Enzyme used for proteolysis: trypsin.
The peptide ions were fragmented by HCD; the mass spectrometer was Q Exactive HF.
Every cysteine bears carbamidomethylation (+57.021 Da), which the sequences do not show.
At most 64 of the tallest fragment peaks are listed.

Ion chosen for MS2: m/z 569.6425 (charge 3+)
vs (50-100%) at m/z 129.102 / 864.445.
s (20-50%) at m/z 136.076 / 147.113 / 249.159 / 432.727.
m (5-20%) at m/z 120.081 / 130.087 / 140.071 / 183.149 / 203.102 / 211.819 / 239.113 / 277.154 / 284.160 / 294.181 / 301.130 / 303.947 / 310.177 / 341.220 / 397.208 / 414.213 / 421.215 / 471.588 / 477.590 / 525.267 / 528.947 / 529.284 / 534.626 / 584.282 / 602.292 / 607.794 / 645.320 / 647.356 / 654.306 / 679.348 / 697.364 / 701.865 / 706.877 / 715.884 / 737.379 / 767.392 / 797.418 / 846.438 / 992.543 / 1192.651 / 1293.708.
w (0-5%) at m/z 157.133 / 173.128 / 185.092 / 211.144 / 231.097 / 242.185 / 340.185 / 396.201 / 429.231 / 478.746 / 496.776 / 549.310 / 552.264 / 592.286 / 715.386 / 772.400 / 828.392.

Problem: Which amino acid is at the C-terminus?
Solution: Lysine, symbol K.

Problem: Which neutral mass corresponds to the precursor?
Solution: Neutral mass: 1705.906 Da; formula: (m/z − 1.00728) × 3.

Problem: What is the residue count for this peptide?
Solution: A total of 14 residues.

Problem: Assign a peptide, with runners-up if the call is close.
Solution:
1) IYHTSIKPLEQSYK: 99%

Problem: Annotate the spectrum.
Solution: [(129.102, "y1-H2O"), (130.087, "y1-NH3"), (136.076, "Imm-Y"), (147.113, "y1"), (183.149, "int. PL-CO"), (211.144, "int. PL"), (239.113, "int. HT"), (242.185, "int. IK"), (249.159, "a2"), (277.154, "b2"), (301.130, "int. YH"), (310.177, "y2"), (340.185, "int. PLE"), (396.201, "b3-H2O"), (397.208, "y3"), (414.213, "b3"), (432.727, "y7++"), (477.590, "y12+++"), (496.776, "y8++"), (525.267, "y4"), (584.282, "b5-H2O"), (602.292, "b5"), (647.356, "y11++"), (654.306, "y5"), (697.364, "b6-H2O"), (706.877, "y12-H2O++"), (715.884, "y12++"), (767.392, "y6"), (772.400, "b13-NH3++"), (797.418, "y13++"), (846.438, "y7-H2O"), (864.445, "y7"), (992.543, "y8"), (1192.651, "y10"), (1293.708, "y11")]